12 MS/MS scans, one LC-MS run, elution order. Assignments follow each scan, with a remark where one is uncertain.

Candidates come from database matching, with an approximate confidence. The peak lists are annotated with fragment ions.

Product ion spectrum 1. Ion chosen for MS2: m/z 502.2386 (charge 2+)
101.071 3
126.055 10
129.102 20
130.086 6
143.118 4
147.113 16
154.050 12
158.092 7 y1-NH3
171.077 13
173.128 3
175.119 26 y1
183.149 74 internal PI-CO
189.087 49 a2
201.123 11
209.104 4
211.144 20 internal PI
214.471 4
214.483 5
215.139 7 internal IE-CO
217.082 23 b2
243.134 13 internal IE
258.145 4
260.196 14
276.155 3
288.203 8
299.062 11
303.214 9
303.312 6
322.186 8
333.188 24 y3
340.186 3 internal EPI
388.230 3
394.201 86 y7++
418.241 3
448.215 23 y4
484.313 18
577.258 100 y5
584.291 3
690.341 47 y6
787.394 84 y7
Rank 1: SEPIEDSAR (confidence 98%)
Observed mass: 1002.463 Da

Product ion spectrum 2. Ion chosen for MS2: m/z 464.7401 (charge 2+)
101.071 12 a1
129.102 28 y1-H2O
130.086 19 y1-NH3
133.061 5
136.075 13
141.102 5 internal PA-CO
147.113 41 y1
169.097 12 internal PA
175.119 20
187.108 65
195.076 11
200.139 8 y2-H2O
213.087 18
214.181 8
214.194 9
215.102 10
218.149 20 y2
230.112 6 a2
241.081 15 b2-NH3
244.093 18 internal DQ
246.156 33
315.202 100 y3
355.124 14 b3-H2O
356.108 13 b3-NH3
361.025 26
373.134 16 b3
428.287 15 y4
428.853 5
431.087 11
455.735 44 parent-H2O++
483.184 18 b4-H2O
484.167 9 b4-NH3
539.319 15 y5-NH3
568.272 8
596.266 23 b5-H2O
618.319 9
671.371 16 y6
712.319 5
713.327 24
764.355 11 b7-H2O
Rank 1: QEDQLPAK (confidence 98%)
Observed mass: 927.466 Da

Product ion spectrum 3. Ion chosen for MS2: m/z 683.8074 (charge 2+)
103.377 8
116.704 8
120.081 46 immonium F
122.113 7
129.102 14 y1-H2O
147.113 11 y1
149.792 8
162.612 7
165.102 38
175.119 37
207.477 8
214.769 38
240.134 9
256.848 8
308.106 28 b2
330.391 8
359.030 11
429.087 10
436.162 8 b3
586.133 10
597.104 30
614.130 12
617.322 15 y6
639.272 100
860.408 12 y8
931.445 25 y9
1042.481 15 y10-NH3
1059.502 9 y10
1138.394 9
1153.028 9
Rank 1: FC[Carbamidomethyl]QANEGNEAVK (confidence 90%)
Observed mass: 1365.600 Da

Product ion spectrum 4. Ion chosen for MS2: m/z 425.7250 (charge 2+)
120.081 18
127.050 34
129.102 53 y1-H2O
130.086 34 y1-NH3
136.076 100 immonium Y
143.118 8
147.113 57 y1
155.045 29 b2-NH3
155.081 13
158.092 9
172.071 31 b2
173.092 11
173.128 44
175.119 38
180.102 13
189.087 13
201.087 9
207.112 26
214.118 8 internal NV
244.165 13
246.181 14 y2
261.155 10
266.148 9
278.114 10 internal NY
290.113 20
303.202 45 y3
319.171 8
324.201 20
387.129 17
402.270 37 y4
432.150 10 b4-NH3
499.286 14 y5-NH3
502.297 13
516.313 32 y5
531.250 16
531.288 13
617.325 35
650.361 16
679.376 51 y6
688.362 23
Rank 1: GNYNVGVK (confidence 98%)
Observed mass: 849.435 Da

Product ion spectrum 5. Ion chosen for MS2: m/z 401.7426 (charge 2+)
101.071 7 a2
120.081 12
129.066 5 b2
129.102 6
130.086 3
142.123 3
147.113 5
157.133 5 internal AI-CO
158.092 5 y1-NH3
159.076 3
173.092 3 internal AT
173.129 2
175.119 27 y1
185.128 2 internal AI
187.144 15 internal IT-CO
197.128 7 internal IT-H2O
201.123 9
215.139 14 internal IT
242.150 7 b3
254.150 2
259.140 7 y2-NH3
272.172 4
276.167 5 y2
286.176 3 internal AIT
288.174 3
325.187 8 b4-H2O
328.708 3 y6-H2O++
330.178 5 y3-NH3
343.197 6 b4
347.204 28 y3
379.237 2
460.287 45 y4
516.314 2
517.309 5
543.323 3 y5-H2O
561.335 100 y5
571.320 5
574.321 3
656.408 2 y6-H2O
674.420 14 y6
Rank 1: GAITIATR (confidence 95%)
Observed mass: 801.471 Da

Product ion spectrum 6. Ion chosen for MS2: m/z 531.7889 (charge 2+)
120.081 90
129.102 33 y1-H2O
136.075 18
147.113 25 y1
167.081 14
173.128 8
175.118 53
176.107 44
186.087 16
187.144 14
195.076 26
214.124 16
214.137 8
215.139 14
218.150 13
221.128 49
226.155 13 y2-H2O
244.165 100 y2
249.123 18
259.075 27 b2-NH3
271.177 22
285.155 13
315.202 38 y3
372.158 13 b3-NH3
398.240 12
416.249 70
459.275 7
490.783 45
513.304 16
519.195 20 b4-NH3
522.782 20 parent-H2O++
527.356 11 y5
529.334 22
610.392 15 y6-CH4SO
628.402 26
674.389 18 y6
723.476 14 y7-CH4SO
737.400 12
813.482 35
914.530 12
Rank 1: QM[Oxidation]IM[Oxidation]VLAPK (confidence 85%)
Observed mass: 1061.563 Da

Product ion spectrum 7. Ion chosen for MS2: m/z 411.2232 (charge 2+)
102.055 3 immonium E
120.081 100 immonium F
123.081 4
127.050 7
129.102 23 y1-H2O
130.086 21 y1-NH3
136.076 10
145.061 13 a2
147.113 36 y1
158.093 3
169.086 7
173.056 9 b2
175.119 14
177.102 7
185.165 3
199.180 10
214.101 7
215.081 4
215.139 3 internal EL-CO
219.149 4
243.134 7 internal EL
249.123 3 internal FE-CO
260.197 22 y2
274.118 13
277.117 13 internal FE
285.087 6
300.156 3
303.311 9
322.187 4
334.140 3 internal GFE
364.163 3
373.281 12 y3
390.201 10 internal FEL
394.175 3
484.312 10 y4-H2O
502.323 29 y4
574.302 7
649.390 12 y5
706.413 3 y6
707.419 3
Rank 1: DGFELIK (confidence 90%)
Observed mass: 820.432 Da

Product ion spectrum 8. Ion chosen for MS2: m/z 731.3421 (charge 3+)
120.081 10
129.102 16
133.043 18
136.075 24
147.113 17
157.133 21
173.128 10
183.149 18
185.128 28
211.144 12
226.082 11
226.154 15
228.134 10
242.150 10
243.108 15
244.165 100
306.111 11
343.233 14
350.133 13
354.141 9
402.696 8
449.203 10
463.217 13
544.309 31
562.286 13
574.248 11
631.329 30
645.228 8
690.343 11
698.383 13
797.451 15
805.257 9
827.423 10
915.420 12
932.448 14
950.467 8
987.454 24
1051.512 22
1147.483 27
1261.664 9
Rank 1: no reliable match
Observed mass: 2191.004 Da

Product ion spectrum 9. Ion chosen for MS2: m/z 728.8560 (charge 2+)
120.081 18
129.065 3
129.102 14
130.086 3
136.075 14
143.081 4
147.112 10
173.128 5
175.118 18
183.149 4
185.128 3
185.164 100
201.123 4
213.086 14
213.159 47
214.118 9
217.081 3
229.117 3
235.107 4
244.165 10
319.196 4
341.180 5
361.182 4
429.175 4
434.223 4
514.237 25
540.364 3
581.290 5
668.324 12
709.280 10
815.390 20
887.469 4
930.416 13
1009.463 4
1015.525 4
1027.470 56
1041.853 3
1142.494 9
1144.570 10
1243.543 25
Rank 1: unidentified
Observed mass: 1455.697 Da

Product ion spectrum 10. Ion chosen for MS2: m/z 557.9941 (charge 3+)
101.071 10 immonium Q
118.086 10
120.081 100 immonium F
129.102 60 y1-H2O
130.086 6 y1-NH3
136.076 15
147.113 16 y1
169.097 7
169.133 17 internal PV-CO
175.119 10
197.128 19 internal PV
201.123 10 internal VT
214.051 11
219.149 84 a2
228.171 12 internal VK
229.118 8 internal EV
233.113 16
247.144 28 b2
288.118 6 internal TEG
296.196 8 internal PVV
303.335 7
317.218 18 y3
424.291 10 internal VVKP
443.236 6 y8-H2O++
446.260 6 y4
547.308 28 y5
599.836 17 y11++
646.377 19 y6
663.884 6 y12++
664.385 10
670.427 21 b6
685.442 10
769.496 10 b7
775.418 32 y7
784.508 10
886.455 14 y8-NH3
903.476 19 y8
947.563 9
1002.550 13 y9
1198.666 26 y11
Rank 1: FVVKPVVQEVTEGIK (confidence 99%)
Observed mass: 1670.960 Da

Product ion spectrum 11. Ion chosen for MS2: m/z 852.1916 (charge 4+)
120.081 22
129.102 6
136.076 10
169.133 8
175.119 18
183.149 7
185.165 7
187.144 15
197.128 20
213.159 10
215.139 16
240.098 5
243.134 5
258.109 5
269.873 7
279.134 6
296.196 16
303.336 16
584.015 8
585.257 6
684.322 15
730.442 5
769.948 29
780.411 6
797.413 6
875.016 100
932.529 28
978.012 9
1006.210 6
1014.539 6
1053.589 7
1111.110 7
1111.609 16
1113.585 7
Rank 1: no peptide assigned
Observed mass: 3404.737 Da

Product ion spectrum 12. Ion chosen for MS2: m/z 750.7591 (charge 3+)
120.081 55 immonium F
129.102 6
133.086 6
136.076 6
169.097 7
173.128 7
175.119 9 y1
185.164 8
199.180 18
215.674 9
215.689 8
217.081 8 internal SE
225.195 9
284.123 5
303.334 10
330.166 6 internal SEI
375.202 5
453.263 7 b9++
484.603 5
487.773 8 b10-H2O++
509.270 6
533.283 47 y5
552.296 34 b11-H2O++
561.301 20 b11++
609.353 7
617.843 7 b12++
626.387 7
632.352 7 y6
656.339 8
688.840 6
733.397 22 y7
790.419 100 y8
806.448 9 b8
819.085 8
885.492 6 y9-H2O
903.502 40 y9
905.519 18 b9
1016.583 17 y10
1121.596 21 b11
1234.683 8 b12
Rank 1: QLGHSGLLVSEIILGTVPFGGR (confidence 90%)
Observed mass: 2249.255 Da

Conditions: For digestion, trypsin was used. Acquisition instrument: Q Exactive HF.